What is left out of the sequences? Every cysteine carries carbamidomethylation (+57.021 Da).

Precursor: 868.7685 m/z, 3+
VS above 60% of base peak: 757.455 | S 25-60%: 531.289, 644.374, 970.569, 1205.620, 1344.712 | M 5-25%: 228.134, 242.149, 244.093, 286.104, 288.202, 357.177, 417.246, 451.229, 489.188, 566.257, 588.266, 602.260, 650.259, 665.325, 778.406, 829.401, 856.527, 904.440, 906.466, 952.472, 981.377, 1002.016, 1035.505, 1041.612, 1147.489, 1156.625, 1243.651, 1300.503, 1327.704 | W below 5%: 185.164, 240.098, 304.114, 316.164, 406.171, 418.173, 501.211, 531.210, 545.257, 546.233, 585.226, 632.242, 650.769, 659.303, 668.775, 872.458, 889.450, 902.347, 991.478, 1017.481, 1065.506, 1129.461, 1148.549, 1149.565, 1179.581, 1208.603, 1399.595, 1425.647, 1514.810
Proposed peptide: INENMACSVAGITSDANVLINELR - 90%
Elemental formula: C107H182N32O39S2 | Calculated monoisotopic mass: 2603.2683 Da | Error: +5.9 ppm | Explained intensity: 58% | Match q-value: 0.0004 | From protein: Proteasome subunit alpha type (TRIADDRAFT_50866, B3S7Z4) | Position in protein: 68-91 | Residues the ladder does not order: I1-N2, N4-M5, A6-A10, T13-S14, L23-R24
Fragment assignments: b2 at 228.134 | int(AGI) at 242.149 | int(NE) at 244.093 | int(TSD-H2O) at 286.104 | y2 at 288.202 | int(TSD) at 304.114 | b3 at 357.177 | y3 at 417.246 | int(ACSV) at 418.173 | y4 at 531.289 | b5 at 602.260 | y5 at 644.374 | y6 at 757.455 | y7 at 856.527 | b8-H2O at 902.347 | y8 at 970.569 | y19 2+ at 1002.016 | y9 at 1041.612 | b11 at 1147.489 | y10 at 1156.625 | y12 at 1344.712 | y14 at 1514.810

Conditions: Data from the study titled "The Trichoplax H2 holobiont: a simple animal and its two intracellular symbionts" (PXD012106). The origin of the sample is Trichoplax sp. H2. The sample: material: whole animals. The enzyme used for digestion was trypsin. Measured on Q Exactive (HCD).